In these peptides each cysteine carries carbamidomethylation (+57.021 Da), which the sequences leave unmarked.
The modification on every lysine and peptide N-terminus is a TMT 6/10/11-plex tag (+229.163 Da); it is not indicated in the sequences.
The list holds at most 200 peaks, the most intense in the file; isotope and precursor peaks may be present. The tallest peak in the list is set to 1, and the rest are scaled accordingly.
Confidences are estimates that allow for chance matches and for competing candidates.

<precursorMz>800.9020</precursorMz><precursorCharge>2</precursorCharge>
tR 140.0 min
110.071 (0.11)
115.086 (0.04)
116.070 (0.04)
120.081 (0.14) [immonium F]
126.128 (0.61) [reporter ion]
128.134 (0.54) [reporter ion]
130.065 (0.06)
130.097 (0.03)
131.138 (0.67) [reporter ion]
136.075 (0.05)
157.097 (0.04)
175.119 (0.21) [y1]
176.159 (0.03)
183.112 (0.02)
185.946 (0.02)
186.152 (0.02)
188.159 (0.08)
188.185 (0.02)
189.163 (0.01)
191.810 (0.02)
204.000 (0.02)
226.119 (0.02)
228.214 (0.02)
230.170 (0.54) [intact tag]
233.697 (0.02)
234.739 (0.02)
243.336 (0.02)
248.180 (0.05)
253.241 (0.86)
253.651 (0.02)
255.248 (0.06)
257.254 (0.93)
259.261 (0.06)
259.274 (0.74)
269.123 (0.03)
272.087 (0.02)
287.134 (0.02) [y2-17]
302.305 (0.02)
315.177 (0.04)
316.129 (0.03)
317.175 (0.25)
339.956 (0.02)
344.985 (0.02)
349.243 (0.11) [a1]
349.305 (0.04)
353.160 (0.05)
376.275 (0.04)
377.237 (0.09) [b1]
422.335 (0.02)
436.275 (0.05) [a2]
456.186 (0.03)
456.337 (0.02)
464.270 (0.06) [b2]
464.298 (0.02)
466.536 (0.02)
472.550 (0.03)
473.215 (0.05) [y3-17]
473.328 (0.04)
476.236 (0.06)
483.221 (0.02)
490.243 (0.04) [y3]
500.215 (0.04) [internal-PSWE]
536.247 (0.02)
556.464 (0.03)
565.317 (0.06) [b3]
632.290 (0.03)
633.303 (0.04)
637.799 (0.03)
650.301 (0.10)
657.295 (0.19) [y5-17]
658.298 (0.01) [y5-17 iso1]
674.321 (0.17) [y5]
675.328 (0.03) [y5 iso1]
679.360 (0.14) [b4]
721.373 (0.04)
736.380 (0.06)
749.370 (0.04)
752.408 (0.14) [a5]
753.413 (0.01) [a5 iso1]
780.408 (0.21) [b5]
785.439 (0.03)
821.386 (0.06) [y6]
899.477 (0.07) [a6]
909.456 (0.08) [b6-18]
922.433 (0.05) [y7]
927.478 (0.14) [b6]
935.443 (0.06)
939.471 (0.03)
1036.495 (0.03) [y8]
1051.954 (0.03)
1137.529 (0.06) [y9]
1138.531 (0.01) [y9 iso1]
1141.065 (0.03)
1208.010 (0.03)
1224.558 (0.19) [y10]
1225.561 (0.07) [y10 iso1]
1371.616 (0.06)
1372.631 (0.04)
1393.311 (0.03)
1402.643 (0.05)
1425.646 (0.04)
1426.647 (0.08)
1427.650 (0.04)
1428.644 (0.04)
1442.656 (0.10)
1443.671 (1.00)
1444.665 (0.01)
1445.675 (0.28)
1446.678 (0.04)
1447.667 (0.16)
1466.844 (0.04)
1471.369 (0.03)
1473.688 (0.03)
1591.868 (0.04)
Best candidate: FSTNTFPSWER, near certain, 99%
Elemental formula: C71[13C]4H106N17[15N]O21; Intensity explained: 41%; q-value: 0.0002; Order taken from the database: P7-S8, W9-E10

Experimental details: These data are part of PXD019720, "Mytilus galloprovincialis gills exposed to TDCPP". Organism: Mytilus galloprovincialis. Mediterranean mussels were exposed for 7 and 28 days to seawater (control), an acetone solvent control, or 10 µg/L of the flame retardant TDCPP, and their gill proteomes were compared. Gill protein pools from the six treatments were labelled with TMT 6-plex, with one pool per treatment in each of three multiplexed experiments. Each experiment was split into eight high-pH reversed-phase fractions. Sample details: run type: fraction series; material: gills; mixed conditions: control, solvent control (acetone) and TDCPP 10 µg/L at 7 and 28 days; extract: high pH reversed-phase peptide fraction; fraction: fraction 7. Digested with trypsin. Spectra were acquired on LTQ Orbitrap Elite.